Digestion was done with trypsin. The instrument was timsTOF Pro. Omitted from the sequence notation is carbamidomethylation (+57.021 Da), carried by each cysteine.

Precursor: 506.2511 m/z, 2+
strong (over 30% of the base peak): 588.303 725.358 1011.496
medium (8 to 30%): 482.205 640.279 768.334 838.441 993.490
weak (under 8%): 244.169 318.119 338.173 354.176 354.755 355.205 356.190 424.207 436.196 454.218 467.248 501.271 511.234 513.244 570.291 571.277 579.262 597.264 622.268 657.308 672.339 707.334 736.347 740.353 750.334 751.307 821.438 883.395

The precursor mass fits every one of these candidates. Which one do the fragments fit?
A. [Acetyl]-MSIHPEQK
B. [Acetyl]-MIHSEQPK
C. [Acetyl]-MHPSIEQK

Best fit: B
Matched b and y ions by option: 3 for A, 9 for B and 1 for C.

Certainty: 99%
Annotated peaks:
- 244.169: y2
- 501.271: y4
- 588.303: y5
- 725.358: y6
- 838.441: y7
- 424.207: b3
- 511.234: b4
- 640.279: b5
- 768.334: b6
- 570.291: y5-H2O
- 571.277: y5-NH3
- 707.334: y6-H2O
- 354.176: y6-H2O++
- 622.268: b5-H2O
- 750.334: b6-H2O
- 751.307: b6-NH3
- 1011.496: p
- 482.205: internal HSEQ